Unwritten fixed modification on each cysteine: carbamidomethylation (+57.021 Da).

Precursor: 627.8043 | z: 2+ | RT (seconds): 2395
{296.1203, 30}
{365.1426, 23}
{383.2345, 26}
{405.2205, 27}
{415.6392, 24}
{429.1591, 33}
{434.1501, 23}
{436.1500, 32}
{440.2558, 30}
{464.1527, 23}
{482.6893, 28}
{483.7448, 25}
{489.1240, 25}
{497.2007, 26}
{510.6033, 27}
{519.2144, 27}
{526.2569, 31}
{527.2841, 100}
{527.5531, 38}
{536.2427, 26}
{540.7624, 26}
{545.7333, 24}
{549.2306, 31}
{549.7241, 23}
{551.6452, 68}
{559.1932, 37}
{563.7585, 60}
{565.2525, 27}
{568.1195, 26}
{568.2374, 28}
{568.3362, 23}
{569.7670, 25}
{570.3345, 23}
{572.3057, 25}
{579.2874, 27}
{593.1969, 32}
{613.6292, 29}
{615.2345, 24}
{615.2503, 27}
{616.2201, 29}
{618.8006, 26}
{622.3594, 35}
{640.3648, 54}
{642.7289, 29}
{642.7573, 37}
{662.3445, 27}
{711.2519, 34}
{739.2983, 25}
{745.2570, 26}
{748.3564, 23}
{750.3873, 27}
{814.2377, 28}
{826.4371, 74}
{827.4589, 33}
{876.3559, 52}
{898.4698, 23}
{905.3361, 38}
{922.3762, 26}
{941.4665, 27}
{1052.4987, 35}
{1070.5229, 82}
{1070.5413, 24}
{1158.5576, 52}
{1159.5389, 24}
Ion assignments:
mz,ion
527.28,y5
1070.52,y9
826.44,y7
640.36,y6
1052.50,y9-H2O
622.36,y6-H2O
429.16,b4
296.12,b3-H2O
440.26,y4
405.22,y7-NH3 2+
579.29,y10 2+
941.47,y8
383.23,y3
618.80,prec-H2O 2+
615.23,b5
Peptide matches:
- PSEDWISGVHK, very strong, 99%
Modified residues: none
Molecular formula: C56H83N15O18
Calculated monoisotopic mass: 1253.6041 Da
Precursor error: -8.0 ppm
Cleavages seen: 8 of 10
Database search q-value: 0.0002
Measured neutral mass: 1253.594 Da
Peptide ends: one end was not made by the enzyme
Residues whose order the peaks leave open: V9-K11

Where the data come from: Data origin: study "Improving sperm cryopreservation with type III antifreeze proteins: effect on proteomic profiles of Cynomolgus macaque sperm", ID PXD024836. Recorded for this sample: organism: Macaca fascicularis; material: sperm. For digestion, trypsin was used. Measured on timsTOF Pro.